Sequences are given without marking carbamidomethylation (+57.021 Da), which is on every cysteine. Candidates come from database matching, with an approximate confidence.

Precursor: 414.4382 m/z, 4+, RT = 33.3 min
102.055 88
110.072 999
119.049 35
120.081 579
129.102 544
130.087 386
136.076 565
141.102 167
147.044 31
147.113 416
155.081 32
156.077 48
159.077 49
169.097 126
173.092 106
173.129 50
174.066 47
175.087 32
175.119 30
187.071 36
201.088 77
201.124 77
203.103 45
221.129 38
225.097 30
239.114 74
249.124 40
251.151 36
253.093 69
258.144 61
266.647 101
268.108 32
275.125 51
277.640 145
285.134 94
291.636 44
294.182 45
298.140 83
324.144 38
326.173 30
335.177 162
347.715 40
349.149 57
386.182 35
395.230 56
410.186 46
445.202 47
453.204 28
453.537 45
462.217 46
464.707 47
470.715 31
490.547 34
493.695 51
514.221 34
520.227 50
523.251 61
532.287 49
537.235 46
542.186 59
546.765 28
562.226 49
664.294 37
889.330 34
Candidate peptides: {"PAEFHDSSDHHTFK": "confident"}
PTMs: none
Elemental formula: C73H99N21O24
Theoretical neutral mass: 1653.7172 Da
Mass error: +3.9 ppm
Intensity explained: 72%
Backbone bonds with an ion: 10 of 13
Protein match: Reticulocalbin-1 (RCN1, Q15293)
Residues: 152-165
Protein's organism: Homo sapiens
Order taken from the database: P1-A2, S7-D9
What each peak is:
| m/z | ion |
|---|---|
| 102.06 | Imm-E |
| 110.07 | Imm-H |
| 120.08 | Imm-F |
| 129.10 | y1-H2O |
| 130.09 | y1-NH3 |
| 141.10 | a2 |
| 147.11 | y1 |
| 169.10 | b2 |
| 173.09 | int(AE-CO) |
| 201.09 | int(AE) |
| 221.13 | int(TF-CO) |
| 225.10 | int(HD-CO) |
| 239.11 | int(HT) |
| 249.12 | int(TF) |
| 253.09 | int(HD) |
| 266.65 | y4 2+ |
| 275.13 | int(HH) |
| 285.13 | int(FH) |
| 291.64 | b5 2+ |
| 294.18 | y2 |
| 298.14 | b3 |
| 326.17 | y5-H2O 2+ |
| 335.18 | y5 2+ |
| 349.15 | b6 2+ |
| 386.18 | int(HTF) |
| 395.23 | y3 |
| 445.20 | b4 |
| 453.20 | y11 3+ |
| 453.54 | y11 3+ iso1 |
| 470.72 | y8-H2O 2+ |
| 493.70 | b9 2+ |
| 532.29 | y4 |
| 537.24 | y9 2+ |
| 562.23 | b10 2+ |

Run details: The analysed material came from Homo sapiens. Conditions of this sample: method: Q Exactive, LC-MS/MS. Fragmentation used: HCD.